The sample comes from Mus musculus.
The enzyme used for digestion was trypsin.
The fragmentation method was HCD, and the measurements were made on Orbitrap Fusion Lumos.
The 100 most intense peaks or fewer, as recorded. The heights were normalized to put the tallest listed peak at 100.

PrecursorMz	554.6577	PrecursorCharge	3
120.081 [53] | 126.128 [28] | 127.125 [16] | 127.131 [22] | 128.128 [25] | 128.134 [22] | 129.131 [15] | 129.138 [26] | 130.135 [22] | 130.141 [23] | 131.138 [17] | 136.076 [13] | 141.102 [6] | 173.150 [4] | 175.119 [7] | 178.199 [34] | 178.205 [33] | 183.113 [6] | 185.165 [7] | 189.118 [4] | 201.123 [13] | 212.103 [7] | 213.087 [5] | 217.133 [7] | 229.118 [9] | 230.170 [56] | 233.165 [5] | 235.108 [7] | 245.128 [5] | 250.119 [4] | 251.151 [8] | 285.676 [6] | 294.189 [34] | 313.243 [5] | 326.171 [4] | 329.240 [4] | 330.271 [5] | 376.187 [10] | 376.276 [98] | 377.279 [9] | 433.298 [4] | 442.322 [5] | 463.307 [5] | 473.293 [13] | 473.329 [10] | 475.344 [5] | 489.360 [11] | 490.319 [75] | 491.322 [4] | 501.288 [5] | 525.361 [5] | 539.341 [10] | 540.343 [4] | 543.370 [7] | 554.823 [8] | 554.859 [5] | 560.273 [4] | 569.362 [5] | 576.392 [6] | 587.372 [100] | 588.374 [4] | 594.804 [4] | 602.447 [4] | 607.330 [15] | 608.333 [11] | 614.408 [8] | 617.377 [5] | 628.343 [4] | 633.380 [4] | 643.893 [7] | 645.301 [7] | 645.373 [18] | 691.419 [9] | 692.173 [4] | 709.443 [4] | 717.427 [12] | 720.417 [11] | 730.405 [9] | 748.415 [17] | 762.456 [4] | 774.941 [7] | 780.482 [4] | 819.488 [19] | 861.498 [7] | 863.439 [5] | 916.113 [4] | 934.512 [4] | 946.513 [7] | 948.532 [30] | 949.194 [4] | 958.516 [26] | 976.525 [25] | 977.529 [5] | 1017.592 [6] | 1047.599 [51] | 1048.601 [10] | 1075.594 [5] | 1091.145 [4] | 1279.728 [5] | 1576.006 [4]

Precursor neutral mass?
Using (m/z − 1.00728) × 3, the mass is 1660.951 Da.

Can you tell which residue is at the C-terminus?
That is lysine (K).

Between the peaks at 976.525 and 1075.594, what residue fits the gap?
The match is valine (V): gap 99.069, residue mass 99.068.

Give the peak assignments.
y1 = 376.28 | y2 = 490.32 | y3 = 587.37 | y3^2 = 294.19 | y7 = 1017.59 | y9^2 = 643.89 | y10^2 = 717.43 | y11^2 = 774.94 | b2 = 229.12 | b3 = 376.19 | b5 = 645.37 | b8 = 976.53 | b9 = 1075.59 | y2-NH3 = 473.29 | y3-H2O = 569.36 | y3-NH3^2 = 285.68 | b5-NH3 = 628.34 | b8-H2O = 958.52 | a2 = 201.12 | a5 = 617.38 | a8 = 948.53 | a9 = 1047.60 | internal-PN = 212.10 | internal-PF-CO = 217.13 | internal-FS = 235.11 | internal-PF = 245.13 | F immonium = 120.08 | whole tag = 230.17 | tag reporter = 126.13 | tag reporter = 127.13 | tag reporter = 127.13 | tag reporter = 128.13 | tag reporter = 128.13 | tag reporter = 129.13 | tag reporter = 129.14 | tag reporter = 130.14 | tag reporter = 130.14 | tag reporter = 131.14 | y1 M+1 = 377.28 | y2 M+1 = 491.32 | y3 M+1 = 588.37 | b8 M+1 = 977.53 | a9 M+1 = 1048.60

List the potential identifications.
LDFLRPFSVPNK[TMT6plex] (almost certain)